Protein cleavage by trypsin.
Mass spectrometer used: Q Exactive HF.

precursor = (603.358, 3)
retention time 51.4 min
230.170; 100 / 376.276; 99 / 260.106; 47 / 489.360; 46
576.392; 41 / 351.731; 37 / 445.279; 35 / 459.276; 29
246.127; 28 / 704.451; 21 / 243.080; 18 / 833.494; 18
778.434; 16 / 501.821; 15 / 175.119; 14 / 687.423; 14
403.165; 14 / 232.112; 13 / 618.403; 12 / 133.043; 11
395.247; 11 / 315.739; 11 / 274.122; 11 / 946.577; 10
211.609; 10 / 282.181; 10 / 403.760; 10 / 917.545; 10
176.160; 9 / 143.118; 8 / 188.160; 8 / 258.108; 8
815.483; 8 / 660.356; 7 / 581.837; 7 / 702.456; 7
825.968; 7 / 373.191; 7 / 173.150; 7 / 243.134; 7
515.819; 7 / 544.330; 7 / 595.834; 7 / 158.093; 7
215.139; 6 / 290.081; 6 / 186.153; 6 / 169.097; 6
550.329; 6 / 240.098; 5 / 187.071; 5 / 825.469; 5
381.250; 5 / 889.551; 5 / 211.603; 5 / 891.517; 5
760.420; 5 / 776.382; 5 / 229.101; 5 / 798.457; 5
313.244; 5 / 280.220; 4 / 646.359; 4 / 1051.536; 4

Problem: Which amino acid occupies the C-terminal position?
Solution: K (lysine).

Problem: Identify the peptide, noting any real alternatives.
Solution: (tmt)-K(tmt)DSQIC(cam)ELK(tmt) (firm)

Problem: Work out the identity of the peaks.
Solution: 133.043 [immonium C(cam)] | 230.170 [cleaved tag] | 351.731 [b2^2+] | 376.276 [y1] | 395.247 [b3^2+] | 403.165 [internal IC(cam)E] | 459.276 [b4^2+] | 489.360 [y2] | 515.819 [b5^2+] | 595.834 [b6^2+] | 618.403 [y3] | 660.356 [b7^2+] | 702.456 [b2] | 760.420 [y4-H2O] | 778.434 [y4] | 889.551 [a4] | 891.517 [y5] | 917.545 [b4]